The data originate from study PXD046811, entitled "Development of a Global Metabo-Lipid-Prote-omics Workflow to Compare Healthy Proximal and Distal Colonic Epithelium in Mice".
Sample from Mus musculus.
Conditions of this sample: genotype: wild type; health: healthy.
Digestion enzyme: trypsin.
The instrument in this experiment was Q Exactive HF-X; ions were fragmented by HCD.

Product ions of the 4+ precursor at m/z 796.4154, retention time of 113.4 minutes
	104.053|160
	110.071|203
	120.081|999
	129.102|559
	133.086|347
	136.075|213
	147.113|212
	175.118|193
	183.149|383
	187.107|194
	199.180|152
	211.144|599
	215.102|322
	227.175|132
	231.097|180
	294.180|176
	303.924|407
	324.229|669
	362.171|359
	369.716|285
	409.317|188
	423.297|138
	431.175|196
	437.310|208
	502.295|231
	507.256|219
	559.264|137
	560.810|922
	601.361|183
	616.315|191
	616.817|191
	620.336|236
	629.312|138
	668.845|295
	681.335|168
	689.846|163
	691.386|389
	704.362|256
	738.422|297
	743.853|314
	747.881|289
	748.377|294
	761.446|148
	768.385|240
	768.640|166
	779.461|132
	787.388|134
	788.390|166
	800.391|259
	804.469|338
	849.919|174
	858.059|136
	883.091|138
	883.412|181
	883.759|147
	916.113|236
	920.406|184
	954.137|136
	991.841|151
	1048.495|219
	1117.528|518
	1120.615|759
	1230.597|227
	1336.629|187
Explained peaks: 175.118 y1 +R, 502.295 y4 +VLD, 601.361 y5 +V, 738.422 y6 +H, 369.716 y6(2+), 1120.615 y10, 560.810 y10(2+), 668.845 y12(2+) +SE, 704.362 y13(2+) +A, 747.881 y14(2+) +S, 849.919 y16(2+) +GF, 883.091 y25(3+), 916.113 y26(3+) +V, 211.144 b2 +LP, 324.229 b3 +L, 437.310 b4 +I, 616.315 y11-18(2+), 616.817 y11-17(2+), 183.149 a2, 409.317 a4, 199.180 internal-LI-28, 227.175 internal-LI, 362.171 internal-DFV, 423.297 internal-PLIV, 110.071 immonium H, 120.081 immonium F, 748.377 y14(2+)+i
Candidates:
#1 LPLIVEDFVKDSGAGFSASEPDAVHVVLDR - 90%
PTMs: none | Chemical formula: C143H224N36O46 | Mass error: +0.9 ppm | Backbone bonds with an ion: 13 of 29 | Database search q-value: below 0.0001 | Species: Mus musculus | Residues the ladder does not order: L1-P2, E6-A14, G15-F16, S19-E20, P21-V24, V27-D29